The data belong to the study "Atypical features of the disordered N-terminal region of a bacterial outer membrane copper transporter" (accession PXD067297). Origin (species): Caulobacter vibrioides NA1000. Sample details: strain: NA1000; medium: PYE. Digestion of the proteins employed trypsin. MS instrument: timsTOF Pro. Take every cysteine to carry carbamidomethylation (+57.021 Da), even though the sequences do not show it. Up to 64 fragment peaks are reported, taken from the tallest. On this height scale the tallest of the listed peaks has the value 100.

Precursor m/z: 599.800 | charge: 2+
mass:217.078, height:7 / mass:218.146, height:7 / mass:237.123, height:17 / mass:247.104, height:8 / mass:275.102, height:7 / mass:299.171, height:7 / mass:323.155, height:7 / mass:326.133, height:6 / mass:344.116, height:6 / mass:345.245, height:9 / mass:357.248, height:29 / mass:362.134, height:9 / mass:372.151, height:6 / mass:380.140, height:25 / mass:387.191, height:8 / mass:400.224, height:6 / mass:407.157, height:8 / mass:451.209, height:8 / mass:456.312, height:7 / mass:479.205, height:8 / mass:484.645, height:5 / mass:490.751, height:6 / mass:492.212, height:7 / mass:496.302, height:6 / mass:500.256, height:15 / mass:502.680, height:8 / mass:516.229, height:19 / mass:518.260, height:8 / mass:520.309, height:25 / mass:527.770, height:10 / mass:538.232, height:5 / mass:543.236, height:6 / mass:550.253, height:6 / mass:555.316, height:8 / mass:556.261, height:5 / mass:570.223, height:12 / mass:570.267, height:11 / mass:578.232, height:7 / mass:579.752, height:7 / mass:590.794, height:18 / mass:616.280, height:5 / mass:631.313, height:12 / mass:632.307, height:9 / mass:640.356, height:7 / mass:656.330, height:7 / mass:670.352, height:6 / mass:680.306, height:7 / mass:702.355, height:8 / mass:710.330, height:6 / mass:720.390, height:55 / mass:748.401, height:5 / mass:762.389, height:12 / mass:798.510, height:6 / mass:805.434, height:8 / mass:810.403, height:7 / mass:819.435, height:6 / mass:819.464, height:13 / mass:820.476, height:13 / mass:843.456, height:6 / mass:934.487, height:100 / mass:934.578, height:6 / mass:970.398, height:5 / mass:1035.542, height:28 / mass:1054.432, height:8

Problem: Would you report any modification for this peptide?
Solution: No, none.

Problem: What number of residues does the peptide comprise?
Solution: 10 amino acid residues.

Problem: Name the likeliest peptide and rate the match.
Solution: YTDVAEYPLK
P(correct): 0.99

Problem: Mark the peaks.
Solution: 934.487 [y8]; 720.390 [y6]; 357.248 [y3]; 1035.542 [y9]; 380.140 [b3]; 520.309 [y4]; 590.794 [precursor-H2O^2]; 237.123 [a2]; 819.464 [y7]; 362.134 [b3-H2O]; 247.104 [b2-H2O]; 479.205 [b4]; 550.253 [b5]

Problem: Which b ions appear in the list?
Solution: b3, b4 and b5.

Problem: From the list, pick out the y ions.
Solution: y3, y4, y6, y7, y8 and y9.

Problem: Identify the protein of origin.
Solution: Undecaprenyl-diphosphatase (uppP, B8H6C3), residues 136 to 145.